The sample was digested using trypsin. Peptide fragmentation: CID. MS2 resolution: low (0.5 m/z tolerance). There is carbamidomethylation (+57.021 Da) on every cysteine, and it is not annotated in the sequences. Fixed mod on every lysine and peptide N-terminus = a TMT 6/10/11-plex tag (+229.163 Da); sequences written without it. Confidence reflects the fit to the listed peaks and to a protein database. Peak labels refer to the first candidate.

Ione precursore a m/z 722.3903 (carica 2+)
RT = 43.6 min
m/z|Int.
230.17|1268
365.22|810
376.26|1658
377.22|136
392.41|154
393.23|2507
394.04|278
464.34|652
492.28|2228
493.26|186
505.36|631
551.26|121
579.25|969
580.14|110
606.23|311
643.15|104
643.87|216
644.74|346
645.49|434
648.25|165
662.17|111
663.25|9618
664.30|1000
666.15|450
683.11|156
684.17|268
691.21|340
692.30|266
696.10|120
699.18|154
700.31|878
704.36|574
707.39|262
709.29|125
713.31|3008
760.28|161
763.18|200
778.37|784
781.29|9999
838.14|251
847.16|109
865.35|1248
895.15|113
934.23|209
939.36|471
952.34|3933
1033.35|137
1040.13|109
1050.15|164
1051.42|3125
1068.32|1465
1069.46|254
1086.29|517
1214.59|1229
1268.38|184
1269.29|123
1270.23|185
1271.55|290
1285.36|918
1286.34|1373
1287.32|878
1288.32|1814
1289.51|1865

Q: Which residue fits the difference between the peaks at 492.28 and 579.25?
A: The spacing comes out at 86.97. That corresponds to serine (S), residue mass 87.03.

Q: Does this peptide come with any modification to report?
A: Modifications to report: none.

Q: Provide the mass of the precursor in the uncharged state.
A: Multiplying (m/z − 1.00728) by 2 gives a neutral mass of 1442.766 Da.

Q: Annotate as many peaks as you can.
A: y1 +K 376.26 | y2 +E 505.36 | y3 +T 606.23 | y4 +G 663.25 | y5 +D 778.37 | y6 +S 865.35 | y7 +S 952.34 | y8 +V 1051.42 | b1 +Y 393.23 | b2 +V 492.28 | b3 +S 579.25 | b4 +S 666.15 | b5 +D 781.29 | b6 +G 838.14 | b7 +T 939.36 | b8 +E 1068.32 | y4-H2O 645.49 | y7-H2O 934.23 | b5-H2O 763.18 | a1 365.22 | a2 464.34 | precursor-H2O++ 713.31 | y1 isotope 377.22 | b1 isotope 394.04 | b2 isotope 493.26 | b3 isotope 580.14 | y4 isotope 664.30 | b8 isotope 1069.46

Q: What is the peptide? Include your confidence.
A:
1) YVSSDGTEK (confidence 99%)

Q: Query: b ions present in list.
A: b1, b2, b3, b4, b5, b6, b7 and b8.

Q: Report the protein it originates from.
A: Ankyrin-2 (Ank2, Q8C8R3), residues 3848 to 3856.

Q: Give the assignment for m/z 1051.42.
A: Ion: y8. m/z: 1051.42. Corresponds to the last 8 residues (VSSDGTEK), charge 1+.

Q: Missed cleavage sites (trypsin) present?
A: None were missed.